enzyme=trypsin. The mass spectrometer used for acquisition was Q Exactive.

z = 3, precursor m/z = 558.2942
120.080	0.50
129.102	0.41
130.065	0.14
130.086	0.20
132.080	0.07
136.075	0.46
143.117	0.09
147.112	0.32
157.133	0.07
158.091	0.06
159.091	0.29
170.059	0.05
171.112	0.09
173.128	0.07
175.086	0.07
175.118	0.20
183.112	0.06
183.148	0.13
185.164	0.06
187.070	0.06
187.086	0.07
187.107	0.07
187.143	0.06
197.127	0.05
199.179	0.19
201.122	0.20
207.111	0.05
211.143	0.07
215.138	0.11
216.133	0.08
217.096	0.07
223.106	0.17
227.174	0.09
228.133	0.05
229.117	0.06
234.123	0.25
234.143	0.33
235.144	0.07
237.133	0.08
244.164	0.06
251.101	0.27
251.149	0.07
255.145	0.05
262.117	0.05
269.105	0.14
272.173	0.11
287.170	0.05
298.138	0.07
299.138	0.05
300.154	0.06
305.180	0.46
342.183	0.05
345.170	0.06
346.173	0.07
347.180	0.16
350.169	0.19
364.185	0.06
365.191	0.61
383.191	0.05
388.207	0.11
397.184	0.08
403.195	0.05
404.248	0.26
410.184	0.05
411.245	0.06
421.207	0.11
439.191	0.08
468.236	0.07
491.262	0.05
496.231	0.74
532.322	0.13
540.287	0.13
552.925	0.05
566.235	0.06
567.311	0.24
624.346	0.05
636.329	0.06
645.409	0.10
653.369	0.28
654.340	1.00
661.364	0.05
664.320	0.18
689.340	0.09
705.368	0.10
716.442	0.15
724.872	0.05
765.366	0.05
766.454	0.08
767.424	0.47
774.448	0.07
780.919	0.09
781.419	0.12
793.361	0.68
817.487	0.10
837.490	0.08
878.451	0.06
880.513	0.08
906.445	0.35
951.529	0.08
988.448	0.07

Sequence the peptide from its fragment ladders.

Given a precursor m/z of 558.2942 and a charge of 3+, the neutral mass equals 1671.861 Da.

y ladder, read from the C-terminal end, beginning with water plus a proton (19.018):
y1 147.112: +128.094 = K
y2 234.143: +87.031 = S
y3 305.180: +71.037 = A
y4 404.248: +99.068 = V
y5 567.311: +163.063 = Y
y6 654.340: +87.029 = S
y7 767.424: +113.084 = L/I
y8 880.513: +113.089 = L/I
What is left from the last y ion to MH+: 792.36 = residues left unassigned

b ions, from the N-terminus, starting at a proton (1.007):
b2 228.133: +227.126 = perhaps A + R, or L/I + N, or Q + V (order unknown)
b3 365.191: +137.058 = H
b4 496.231: +131.040 = M
b6 664.320: +168.089 = perhaps A + P (order unknown)
b7 793.361: +129.041 = E
b8 906.445: +113.084 = L/I

These steps get as far as [gap 227.126]HM[gap 168.089]ELLSYVASK, leaving the gaps open. Any L could be I.

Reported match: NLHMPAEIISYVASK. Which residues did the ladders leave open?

227.126 Da is NL, whose residues add up to 227.127.
168.089 Da is PA, whose residues add up to 168.090.
The peptide's calculated mass is 1671.865 Da.

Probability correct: 99%
Ions assigned: 129.102: y1-H2O | 130.086: y1-NH3 | 136.075: immonium Y | 143.117: internal VA-CO | 147.112: y1 | 171.112: internal VA | 173.128: internal IS-CO | 183.112: internal IS-H2O | 199.179: internal II-CO | 201.122: internal IS | 216.133: y2-H2O | 223.106: internal SY-CO | 227.174: internal II | 228.133: b2 | 234.143: y2 | 251.101: internal SY | 251.149: internal LH | 269.105: internal HM | 287.170: y3-H2O | 298.138: internal PAE | 305.180: y3 | 346.173: internal ISY-H2O | 347.180: b3-H2O | 350.169: internal SYV | 364.185: internal ISY | 365.191: b3 | 397.184: b7++ | 404.248: y4 | 421.207: internal SYVA | 468.236: a4 | 496.231: b4 | 567.311: y5 | 636.329: y6-H2O | 654.340: y6 | 664.320: b6 | 765.366: a7 | 767.424: y7 | 793.361: b7 | 878.451: a8 | 880.513: y8 | 906.445: b8